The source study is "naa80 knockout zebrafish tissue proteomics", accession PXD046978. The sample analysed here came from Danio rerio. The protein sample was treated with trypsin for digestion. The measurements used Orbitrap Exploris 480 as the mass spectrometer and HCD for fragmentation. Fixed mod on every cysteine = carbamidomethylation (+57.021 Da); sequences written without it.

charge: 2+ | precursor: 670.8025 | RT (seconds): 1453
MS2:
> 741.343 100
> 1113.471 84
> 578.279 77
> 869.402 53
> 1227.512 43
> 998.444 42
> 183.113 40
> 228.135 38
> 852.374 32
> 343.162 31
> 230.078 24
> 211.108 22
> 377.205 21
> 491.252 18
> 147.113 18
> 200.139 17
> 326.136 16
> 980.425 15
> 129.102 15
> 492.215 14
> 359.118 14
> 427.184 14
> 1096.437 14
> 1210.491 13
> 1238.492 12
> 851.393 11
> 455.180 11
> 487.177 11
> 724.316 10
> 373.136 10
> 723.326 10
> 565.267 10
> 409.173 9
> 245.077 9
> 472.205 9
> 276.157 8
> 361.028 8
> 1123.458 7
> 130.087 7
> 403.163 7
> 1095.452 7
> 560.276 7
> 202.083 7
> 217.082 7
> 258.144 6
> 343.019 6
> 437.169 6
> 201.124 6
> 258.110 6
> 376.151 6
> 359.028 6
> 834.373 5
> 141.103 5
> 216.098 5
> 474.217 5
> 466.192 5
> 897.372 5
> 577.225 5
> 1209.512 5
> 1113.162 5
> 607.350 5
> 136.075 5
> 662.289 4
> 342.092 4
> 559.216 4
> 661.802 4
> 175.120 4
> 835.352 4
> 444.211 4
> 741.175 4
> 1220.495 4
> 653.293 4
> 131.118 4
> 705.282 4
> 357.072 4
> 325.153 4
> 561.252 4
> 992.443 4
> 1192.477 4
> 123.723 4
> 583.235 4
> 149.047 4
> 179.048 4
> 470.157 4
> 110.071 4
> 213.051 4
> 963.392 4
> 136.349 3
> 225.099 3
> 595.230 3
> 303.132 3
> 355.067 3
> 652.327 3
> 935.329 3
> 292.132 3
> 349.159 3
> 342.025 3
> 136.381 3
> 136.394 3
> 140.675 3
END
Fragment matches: 147.113 is y1 +K, 276.157 is y2 +E, 377.205 is y3 +T, 491.252 is y4 +N, 578.279 is y5 +S, 741.343 is y6 +Y, 869.402 is y7 +Q, 998.444 is y8 +E, 1113.471 is y9 +D, 1227.512 is y10 +N, 228.135 is b2 +LN, 343.162 is b3 +D, 472.205 is b4 +E, 129.102 is y1-H2O, 130.087 is y1-NH3, 258.144 is y2-H2O, 474.217 is y4-NH3, 561.252 is y5-NH3, 723.326 is y6-H2O, 724.316 is y6-NH3, 851.393 is y7-H2O, 852.374 is y7-NH3, 1095.452 is y9-H2O, 1096.437 is y9-NH3, 1209.512 is y10-H2O, 1210.491 is y10-NH3, 211.108 is b2-NH3, 325.153 is b3-H2O, 326.136 is b3-NH3, 455.180 is b4-NH3, 583.235 is b5-NH3, 200.139 is a2, 444.211 is a4, 661.802 is p-H2O^2+, 662.289 is p-NH3^2+, 202.083 is internal SN, 216.098 is internal NT, 217.082 is internal DE-CO, 230.078 is internal ND, 245.077 is internal DE, 258.110 is internal EQ, 292.132 is internal QY, 303.132 is internal SNT, 359.118 is internal NDE, 373.136 is internal DEQ, 466.192 is internal YSNT, 487.177 is internal NDEQ, 136.075 is imm. Y
Best match: LNDEQYSNTEK (0.99)
PTMs: none | Monoisotopic mass: 1339.5892 Da | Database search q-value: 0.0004 | Protein match: Carnitine O-palmitoyltransferase 2, mitochondrial (cpt2, Q5U3U3) | Organism: Danio rerio | Measured neutral mass: 1339.590 Da | Cleavage: one end was not made by the enzyme